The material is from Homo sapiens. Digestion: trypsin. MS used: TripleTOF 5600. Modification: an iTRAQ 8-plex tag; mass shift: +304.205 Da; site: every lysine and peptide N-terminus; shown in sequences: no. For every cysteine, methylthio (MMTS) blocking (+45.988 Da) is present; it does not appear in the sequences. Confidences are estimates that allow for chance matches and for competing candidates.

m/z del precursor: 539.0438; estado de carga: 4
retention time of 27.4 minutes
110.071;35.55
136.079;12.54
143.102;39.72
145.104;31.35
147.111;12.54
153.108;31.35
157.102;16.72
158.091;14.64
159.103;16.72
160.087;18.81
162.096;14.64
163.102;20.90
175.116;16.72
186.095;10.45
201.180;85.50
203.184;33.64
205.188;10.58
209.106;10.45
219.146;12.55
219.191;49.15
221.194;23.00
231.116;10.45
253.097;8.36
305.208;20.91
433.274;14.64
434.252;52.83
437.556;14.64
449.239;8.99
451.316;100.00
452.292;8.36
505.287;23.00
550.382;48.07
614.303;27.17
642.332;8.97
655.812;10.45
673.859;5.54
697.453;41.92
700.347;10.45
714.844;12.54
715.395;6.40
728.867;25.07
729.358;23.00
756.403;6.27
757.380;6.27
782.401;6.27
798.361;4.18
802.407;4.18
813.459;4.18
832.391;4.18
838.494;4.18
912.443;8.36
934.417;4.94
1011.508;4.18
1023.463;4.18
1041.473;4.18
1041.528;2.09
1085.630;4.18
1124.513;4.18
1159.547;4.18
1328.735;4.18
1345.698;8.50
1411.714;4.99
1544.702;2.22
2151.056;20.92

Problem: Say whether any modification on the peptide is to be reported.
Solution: No, none to report.

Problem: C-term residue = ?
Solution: Lysine (K)

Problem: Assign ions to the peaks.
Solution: y1 451.316, y2 550.382, y3 697.453, y10^2 756.403, b1 434.252, b2 505.287, b4 757.380, b8^2 614.303, b10^2 728.867, b11^2 802.407, b9-H2O^2 655.812, immonium H 110.071

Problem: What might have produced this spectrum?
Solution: EAHDRAENTQFVK, 99%

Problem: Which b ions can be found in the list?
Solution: b1, b2, b4, b8, b10 and b11.

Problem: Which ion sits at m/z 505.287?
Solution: The annotation at m/z 505.287 is b2, which stands for the first 2 residues (EA), charge 1+.

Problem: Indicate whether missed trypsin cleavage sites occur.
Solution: Count: 1. Location: after R5.

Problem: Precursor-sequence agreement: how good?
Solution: With a calculated m/z of 539.0444, the error comes to -1.2 ppm.